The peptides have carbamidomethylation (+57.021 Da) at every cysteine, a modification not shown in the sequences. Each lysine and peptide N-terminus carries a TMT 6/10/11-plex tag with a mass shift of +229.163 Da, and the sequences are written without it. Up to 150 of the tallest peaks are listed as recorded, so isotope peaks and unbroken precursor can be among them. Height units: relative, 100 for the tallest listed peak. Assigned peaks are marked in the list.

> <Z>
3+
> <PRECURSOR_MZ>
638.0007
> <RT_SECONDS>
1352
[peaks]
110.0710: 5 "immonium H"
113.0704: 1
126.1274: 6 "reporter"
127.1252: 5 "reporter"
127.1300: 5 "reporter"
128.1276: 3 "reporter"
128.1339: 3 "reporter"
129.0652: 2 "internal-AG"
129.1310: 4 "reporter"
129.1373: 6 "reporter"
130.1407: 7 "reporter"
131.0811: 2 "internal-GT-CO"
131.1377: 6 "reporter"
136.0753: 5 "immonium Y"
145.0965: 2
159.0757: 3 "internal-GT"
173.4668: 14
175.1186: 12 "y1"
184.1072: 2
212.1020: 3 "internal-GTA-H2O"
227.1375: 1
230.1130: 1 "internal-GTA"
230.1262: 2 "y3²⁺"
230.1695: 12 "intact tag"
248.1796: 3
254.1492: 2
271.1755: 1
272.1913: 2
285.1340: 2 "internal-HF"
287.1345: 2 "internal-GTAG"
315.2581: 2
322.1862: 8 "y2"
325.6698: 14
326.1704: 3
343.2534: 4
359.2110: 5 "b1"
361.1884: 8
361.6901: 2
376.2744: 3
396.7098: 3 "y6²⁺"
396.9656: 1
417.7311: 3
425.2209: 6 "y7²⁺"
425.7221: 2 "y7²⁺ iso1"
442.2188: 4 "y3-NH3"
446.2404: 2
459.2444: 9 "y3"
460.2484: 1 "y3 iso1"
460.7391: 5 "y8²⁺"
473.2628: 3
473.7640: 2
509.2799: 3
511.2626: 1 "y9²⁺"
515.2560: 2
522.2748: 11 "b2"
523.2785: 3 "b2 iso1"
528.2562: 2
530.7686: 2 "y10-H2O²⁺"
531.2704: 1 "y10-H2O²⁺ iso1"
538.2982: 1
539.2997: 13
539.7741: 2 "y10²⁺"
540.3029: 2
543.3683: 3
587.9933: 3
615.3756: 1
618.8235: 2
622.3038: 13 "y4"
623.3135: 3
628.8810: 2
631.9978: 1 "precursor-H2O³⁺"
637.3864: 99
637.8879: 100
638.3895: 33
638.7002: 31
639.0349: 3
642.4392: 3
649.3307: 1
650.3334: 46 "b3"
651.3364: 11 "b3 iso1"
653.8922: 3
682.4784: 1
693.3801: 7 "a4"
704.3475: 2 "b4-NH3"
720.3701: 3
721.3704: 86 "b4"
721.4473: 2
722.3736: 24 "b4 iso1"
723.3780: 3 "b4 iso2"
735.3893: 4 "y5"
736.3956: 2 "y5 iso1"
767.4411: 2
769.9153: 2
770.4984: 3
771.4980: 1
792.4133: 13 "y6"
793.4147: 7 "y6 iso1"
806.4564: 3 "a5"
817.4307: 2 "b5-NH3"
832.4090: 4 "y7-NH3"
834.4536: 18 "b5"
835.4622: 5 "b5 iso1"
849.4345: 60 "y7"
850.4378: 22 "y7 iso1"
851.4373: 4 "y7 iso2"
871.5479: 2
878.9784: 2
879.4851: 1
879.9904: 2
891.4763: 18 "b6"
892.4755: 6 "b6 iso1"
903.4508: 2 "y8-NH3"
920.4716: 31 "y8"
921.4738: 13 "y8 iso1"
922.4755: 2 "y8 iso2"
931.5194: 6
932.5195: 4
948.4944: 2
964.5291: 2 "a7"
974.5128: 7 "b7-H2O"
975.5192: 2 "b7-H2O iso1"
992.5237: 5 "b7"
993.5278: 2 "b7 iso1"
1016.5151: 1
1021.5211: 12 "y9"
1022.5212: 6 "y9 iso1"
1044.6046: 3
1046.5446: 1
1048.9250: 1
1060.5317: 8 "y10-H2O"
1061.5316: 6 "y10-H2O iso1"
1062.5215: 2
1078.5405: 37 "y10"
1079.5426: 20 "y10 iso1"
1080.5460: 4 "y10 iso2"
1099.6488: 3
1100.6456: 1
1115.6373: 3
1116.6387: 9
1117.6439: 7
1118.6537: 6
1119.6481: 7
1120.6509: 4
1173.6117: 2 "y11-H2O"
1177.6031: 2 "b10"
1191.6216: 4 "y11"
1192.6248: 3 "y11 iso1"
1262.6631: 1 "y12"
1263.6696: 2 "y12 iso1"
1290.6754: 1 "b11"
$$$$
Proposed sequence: EYQALGTAGGLYHFR
Probability correct: 0.99
Close rivals: none
Modified residues: only the fixed ones
Calculated mass: 1910.9842 Da
Cleavages seen: 14 of 14
Protein match: Mannose-1-phosphate guanyltransferase (CTHT_0063970, G0SEJ5)
Residues: 101-115
Taxon: Chaetomium thermophilum

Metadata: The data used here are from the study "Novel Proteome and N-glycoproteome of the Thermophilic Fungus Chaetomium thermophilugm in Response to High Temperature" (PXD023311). The material is from Thermochaetoides thermophila. Protease: trypsin. Note that the data were acquired on Q Exactive Plus with HCD fragmentation.